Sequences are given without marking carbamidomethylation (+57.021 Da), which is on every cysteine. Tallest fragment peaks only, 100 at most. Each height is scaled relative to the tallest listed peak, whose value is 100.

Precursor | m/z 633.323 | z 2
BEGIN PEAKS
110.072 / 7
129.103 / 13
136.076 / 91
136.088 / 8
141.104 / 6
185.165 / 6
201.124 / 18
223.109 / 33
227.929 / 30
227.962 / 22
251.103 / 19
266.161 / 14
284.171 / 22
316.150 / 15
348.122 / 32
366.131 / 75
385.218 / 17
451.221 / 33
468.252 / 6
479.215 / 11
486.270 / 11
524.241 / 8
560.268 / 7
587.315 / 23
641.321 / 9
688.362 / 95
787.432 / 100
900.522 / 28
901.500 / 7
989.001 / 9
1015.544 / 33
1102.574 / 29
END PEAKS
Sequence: YSDIVTTTTHK (99%)
Mods: none
Monoisotopic mass: 1264.6299 Da
Explained intensity: 87%
Measured neutral mass: 1264.631 Da
Peak assignments: 284.171: y2 +HK, 385.218: y3 +T, 486.270: y4 +T, 587.315: y5 +T, 688.362: y6 +T, 787.432: y7 +V, 900.522: y8 +I, 1015.544: y9 +D, 1102.574: y10 +S, 251.103: b2 +YS, 366.131: b3 +D, 479.215: b4 +I, 560.268: b10++, 129.103: y1-H2O, 266.161: y2-H2O, 468.252: y4-H2O, 348.122: b3-H2O, 223.109: a2, 451.221: a4, 201.124: int. VT, 316.150: int. SDI, 110.072: imm. H, 136.076: imm. Y

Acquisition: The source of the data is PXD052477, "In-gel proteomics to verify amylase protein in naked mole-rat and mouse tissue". The study covers Mus musculus and Heterocephalus glaber. The sample: extract: in-gel tryptic digest. The proteins underwent trypsin digestion. Instrument: Orbitrap Exploris 480 (fragmentation by HCD).